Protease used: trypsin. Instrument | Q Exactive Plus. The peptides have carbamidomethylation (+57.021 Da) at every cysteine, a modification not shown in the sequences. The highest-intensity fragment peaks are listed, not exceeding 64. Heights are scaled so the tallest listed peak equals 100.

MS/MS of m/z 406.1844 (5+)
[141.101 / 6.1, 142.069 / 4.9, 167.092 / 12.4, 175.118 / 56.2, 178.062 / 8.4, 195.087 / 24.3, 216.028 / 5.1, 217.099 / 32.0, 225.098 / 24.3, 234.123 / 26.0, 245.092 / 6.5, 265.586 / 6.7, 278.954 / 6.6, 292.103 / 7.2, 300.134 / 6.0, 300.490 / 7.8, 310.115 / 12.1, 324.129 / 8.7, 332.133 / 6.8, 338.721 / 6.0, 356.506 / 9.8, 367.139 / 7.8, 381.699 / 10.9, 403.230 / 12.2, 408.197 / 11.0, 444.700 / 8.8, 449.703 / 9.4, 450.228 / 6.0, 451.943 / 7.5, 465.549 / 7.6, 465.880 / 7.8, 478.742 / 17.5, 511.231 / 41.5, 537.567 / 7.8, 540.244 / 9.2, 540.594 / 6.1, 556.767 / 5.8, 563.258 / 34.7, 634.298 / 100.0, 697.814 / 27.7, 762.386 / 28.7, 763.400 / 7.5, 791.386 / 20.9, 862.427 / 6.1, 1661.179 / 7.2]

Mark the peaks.
175.118 y1 +R
403.230 y3 +LD
563.258 y4 +C
634.298 y5 +A
762.386 y6 +K
381.699 y6++
450.228 y7++ +H
300.490 y7+++
478.742 y8++ +G
408.197 y10+++ +HE
697.814 y12++ +GD
465.549 y12+++
511.231 y13+++ +H
540.244 y14+++ +S
245.092 b2-NH3
234.123 a2
167.092 internal-HG-CO
195.087 internal-HG
225.098 internal-SH
310.115 internal-HGD
324.129 internal-HEG
465.880 y12+++ 13C

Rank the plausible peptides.
  FNFSHGDHEGHKACLDR	very high, 99%

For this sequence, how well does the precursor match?
Calc. m/z 406.1846, error -0.4 ppm.